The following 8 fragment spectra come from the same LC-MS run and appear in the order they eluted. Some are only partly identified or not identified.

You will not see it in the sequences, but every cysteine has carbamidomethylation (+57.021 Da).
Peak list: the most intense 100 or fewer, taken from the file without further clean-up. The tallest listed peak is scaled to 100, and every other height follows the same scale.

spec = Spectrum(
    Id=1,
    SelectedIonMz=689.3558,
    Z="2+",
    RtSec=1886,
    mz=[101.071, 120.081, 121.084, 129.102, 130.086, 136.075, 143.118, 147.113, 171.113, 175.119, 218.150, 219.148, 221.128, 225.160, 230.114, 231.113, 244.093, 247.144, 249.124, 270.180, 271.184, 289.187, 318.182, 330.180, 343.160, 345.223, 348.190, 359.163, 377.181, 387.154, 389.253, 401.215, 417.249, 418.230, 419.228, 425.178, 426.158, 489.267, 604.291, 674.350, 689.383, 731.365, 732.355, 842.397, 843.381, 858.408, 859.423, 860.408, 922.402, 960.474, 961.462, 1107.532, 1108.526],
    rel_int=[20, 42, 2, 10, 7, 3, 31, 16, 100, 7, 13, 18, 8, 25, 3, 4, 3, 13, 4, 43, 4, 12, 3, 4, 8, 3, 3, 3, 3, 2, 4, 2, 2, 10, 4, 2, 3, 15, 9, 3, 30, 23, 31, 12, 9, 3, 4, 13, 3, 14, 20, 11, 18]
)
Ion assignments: none
Suggested sequence: not identified
Seems to contain ions of: VAVFTQGANAEAAK (2+), giving 147.113 [y(1)], 171.113 [b(2)], 218.150 [y(2)], 270.180 [b(3)], 289.187 [y(3)], 417.249 [b(4)], 418.230 [y(4)], 489.267 [y(5)], 674.350 [y(7)], 731.365 [y(8)], 859.423 [y(9)], 960.474 [y(10)]

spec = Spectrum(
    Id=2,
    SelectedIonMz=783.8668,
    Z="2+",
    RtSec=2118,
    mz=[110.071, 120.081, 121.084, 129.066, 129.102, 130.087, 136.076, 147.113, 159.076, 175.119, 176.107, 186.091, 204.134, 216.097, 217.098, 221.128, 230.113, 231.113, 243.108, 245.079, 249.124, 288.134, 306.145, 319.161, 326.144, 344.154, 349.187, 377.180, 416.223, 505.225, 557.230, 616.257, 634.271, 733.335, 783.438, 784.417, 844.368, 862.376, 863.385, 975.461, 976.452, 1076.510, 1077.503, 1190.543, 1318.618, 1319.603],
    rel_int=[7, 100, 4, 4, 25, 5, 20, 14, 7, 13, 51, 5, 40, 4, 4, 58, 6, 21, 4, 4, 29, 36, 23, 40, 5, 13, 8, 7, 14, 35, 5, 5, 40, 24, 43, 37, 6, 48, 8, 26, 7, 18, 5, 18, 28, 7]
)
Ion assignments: none
Suggested sequence: no confident match

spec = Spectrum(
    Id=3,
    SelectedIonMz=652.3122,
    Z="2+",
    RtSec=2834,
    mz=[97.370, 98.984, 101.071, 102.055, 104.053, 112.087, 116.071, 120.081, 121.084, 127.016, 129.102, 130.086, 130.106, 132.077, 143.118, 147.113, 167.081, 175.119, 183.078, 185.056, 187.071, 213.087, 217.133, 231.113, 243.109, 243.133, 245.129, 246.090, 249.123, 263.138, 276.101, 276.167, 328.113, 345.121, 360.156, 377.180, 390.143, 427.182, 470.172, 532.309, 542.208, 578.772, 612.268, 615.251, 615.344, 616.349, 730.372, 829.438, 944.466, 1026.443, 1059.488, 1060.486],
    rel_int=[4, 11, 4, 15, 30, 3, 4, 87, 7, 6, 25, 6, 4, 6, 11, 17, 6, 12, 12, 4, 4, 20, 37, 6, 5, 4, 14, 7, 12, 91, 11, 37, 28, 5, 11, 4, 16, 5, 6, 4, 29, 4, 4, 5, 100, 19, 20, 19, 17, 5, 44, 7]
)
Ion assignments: none
Suggested sequence: no peptide assigned

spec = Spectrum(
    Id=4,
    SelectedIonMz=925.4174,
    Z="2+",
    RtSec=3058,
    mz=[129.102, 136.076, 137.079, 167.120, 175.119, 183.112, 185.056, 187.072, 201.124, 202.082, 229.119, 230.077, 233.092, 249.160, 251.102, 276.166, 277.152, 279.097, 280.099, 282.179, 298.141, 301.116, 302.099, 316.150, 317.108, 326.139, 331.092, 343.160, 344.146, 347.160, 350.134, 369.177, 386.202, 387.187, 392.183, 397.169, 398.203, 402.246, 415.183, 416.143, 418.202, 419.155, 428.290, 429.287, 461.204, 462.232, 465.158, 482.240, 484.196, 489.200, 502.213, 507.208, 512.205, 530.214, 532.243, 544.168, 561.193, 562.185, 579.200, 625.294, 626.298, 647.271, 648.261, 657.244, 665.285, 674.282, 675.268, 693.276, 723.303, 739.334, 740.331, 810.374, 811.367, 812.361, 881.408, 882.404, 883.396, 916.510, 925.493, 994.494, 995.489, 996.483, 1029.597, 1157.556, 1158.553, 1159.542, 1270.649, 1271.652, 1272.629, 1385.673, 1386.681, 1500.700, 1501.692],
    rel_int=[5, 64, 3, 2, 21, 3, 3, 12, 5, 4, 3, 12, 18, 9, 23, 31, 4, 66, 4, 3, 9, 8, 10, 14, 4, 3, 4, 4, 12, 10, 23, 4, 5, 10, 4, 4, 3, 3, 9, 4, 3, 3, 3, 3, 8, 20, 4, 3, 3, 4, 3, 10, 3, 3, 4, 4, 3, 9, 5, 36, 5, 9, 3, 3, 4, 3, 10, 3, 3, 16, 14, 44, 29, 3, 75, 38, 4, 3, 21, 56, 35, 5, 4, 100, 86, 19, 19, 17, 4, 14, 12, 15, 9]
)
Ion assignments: none
Suggested sequence: unidentified

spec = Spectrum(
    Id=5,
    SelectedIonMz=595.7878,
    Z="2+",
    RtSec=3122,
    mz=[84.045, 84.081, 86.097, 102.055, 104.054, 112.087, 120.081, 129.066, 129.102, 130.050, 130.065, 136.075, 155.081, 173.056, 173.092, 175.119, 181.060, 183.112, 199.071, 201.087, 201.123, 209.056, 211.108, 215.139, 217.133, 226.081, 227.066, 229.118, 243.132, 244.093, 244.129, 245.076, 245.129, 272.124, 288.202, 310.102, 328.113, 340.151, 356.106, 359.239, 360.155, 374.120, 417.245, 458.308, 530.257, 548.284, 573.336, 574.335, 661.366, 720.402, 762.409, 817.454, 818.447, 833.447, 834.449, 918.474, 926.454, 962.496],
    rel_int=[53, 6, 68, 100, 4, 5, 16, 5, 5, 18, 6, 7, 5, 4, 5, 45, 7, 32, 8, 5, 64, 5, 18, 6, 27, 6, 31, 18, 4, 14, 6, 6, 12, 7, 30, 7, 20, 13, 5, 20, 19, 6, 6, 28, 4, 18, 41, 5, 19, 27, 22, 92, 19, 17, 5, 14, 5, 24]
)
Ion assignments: none
Suggested sequence: unassigned

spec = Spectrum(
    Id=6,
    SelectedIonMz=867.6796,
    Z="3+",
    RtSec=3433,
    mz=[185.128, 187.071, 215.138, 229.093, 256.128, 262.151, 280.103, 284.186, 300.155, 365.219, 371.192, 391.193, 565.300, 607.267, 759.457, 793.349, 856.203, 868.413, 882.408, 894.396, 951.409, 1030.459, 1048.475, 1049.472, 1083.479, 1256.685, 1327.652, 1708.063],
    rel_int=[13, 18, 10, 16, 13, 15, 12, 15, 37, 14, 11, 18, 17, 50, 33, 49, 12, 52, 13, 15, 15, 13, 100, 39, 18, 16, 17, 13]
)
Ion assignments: 262.151 [y(2) +SR], 391.193 [y(3) +E], 607.267 [y(5) +TD], 793.349 [y(6) +W], 894.396 [y(7) +T], 951.409 [y(8) +G], 1048.475 [y(9) +P], 229.093 [b(3) +GGN], 1030.459 [y(9)-H2O], 256.128 [internal PGT], 1049.472 [y(9)+i]
Suggested sequence: GGNMVDQDWM[Oxidation]DSSNPGTWTDESR [uncertain]; else GGNM[Oxidation]VDQDWMDSSNPGTWTDESR [outside chance]
The fragments leave the site open.
Species: Escherichia coli

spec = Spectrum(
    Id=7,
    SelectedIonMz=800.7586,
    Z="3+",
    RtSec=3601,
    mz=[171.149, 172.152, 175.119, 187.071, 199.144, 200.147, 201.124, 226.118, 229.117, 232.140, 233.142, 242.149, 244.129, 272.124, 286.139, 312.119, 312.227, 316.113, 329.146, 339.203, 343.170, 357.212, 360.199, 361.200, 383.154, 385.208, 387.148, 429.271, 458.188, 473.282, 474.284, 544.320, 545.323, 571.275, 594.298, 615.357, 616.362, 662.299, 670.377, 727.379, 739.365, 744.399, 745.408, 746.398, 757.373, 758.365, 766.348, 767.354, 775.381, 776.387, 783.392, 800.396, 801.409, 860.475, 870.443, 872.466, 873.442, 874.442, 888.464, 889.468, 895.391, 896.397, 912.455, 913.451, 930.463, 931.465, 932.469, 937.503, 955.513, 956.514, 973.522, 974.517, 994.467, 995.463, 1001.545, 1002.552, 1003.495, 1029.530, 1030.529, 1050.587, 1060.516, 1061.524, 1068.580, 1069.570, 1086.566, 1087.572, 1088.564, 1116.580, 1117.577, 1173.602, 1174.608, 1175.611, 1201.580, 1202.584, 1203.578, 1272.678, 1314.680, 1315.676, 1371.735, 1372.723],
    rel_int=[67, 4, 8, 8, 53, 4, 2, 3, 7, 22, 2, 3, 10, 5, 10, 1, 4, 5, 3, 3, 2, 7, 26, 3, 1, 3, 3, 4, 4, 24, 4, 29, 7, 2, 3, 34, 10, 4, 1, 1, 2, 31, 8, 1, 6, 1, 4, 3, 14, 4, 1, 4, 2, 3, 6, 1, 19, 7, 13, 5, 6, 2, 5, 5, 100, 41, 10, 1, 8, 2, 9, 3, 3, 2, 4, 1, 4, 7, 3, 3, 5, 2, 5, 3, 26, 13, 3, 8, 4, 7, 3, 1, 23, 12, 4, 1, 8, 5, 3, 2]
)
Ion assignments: none
Suggested sequence: unidentified

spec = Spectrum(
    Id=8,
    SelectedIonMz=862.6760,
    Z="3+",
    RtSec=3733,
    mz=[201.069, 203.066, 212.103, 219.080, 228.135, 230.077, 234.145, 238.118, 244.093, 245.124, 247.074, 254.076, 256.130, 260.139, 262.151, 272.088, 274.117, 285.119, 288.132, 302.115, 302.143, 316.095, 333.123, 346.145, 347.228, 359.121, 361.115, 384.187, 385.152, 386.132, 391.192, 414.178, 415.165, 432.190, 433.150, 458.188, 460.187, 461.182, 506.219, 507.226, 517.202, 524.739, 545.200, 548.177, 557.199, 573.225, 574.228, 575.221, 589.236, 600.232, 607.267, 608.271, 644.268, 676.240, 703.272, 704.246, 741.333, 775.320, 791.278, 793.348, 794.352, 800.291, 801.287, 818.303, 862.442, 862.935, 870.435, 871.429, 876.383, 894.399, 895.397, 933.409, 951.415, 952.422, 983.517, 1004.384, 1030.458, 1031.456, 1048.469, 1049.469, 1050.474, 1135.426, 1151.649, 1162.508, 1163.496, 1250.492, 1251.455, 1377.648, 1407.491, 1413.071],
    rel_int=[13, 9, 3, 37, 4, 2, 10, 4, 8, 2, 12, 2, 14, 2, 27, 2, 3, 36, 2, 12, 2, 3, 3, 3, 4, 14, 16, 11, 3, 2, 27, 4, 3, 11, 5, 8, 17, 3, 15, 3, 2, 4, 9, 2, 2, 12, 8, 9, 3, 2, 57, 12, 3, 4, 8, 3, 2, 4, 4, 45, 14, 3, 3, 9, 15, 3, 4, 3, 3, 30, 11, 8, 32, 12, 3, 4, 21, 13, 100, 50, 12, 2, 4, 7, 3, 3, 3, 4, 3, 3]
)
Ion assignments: none
Suggested sequence: unknown
Seems to contain ions of: DRGEDALIIYDDLSK (2+), giving 234.145 [y(2)], 347.228 [y(3)], 573.225 [b(5)], 644.268 [b(6)], 870.435 [b(8)], 983.517 [b(9)]

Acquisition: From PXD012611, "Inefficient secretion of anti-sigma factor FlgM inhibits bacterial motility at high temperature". Sampled organism(s): Escherichia coli. SLS lysis with heat and sonication, reduction, alkylation, trypsin digestion, C18 cleanup; pooled peptides split into 6 high-pH fractions for library; nanoLC C18 on Q Exactive Plus, DDA top10 for library, DIA 19 windows for samples. Recorded for this sample: run type: fraction series; material: cells; pool: peptides of all growth temperatures (37°C and 42°C); extract: high pH reversed-phase peptide fraction. Proteins were proteolysed with trypsin.